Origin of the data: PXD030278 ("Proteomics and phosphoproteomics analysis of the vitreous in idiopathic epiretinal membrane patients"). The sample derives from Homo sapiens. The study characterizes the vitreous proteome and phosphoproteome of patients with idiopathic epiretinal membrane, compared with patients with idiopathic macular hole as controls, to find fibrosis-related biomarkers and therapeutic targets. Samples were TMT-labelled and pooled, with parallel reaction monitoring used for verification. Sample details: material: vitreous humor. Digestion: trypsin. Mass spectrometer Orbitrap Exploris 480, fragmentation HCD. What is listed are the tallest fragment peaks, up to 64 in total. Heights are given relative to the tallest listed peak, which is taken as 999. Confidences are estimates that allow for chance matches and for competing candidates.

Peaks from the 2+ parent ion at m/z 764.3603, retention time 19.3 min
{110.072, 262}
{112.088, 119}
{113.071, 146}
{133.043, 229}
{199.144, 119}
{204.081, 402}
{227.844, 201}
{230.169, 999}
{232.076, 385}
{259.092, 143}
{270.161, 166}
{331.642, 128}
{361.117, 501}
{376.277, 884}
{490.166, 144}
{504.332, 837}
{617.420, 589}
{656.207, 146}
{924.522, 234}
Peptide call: C[+57.0215]AEENC[+57.0215]FIQK[+229.1629]
Est. probability: 0.99
Next best: -
Modifications: carbamidomethylation on C1, carbamidomethylation on C6 and a TMT 6/10/11-plex tag on K10
Formula: C61[13C]4H103N16[15N]O21S2
Calculated mass: 1526.7060 Da
Error: +0.0 ppm
Intensity explained: 81%
Bonds covered: 7 of 9
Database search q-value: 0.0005
Protein's organism: Homo sapiens
Measured neutral mass: 1526.706 Da
Fragment annotation:
{110.072, 262} "unknown"
{112.088, 119} "unknown"
{113.071, 146} "unknown"
{133.043, 229} "a1"
{199.144, 119} "unknown"
{204.081, 402} "a2"
{227.844, 201} "unknown"
{230.169, 999} "tag ion"
{232.076, 385} "b2"
{259.092, 143} "internal EE"
{270.161, 166} "unknown"
{331.642, 128} "unknown"
{361.117, 501} "b3"
{376.277, 884} "y1"
{490.166, 144} "b4"
{504.332, 837} "y2"
{617.420, 589} "y3"
{656.207, 146} "unknown"
{924.522, 234} "y5"